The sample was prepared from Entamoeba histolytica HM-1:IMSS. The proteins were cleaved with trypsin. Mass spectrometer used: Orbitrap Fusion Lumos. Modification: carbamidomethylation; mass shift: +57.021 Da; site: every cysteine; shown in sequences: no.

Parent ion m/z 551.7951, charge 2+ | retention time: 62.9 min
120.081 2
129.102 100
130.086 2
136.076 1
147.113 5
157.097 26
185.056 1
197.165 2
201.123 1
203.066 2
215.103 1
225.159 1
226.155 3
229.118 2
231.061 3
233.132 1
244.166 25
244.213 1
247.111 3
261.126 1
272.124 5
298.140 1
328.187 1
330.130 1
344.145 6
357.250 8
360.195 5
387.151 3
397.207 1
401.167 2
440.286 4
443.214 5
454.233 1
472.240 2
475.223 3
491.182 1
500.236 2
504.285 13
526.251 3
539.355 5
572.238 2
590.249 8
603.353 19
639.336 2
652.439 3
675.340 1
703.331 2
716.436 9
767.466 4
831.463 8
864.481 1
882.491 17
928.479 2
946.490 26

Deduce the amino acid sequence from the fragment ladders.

The precursor has m/z 551.7951 and charge 2+, which gives a neutral mass of 1101.576 Da.

y ions read from the C-terminal end; the starting point is water plus a proton (19.018):
y1 147.113: +128.095 = K
y2 244.166: +97.053 = P
y3 357.250: +113.084 = L/I
y4 504.285: +147.035 = M(+15.99)
y5 603.353: +99.068 = V
y6 716.436: +113.083 = L/I
y7 831.463: +115.027 = D
y8 946.490: +115.027 = D
Gap from the last y ion to MH+: 156.09 = perhaps R, or G + V (order unknown)

The b series goes from the N-terminus, and its starting value is a proton (1.007):
b ion 157.097: +156.090 = perhaps R, or G + V (order unknown)
b ion 272.124: +115.027 = D
b ion 387.151: +115.027 = D
b ion 500.236: +113.085 = L/I

What the steps support is {156.090}DDLVM(ox)LPK; they leave the rest open. L = Leu or Ile.

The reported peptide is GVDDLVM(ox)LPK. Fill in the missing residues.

- GV: calculated 156.090, observed 156.090
The peptide's calculated mass is 1101.574 Da.

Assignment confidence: near certain, 99%
Matched peaks: a2 129.102, b2 157.097, y8 946.490, y2 244.166, y5 603.353, y8-CH4SO 882.491, y4 504.285, y6 716.436, y7 831.463, y3 357.250, internal-DDL 344.145, b3 272.124, y5-CH4SO 539.355, internal-VDDL 443.214, y1 147.113, internal-LVM(ox) 360.195, y7-CH4SO 767.466, y4-CH4SO 440.286, internal-VM(ox) 247.111, y6-CH4SO 652.439, y2-H2O 226.155, b4 387.151, internal-DD 231.061, internal-DLVM(ox) 475.223, a5 472.240, y8-H2O 928.479, b5 500.236, y1-NH3 130.086, internal-DD-CO 203.066, internal-DL 229.118, internal-M(ox)L-CO 233.132, internal-DLV 328.187, internal-VD 215.103, internal-M(ox)L 261.126, internal-DL-CO 201.123, internal-VDD 330.130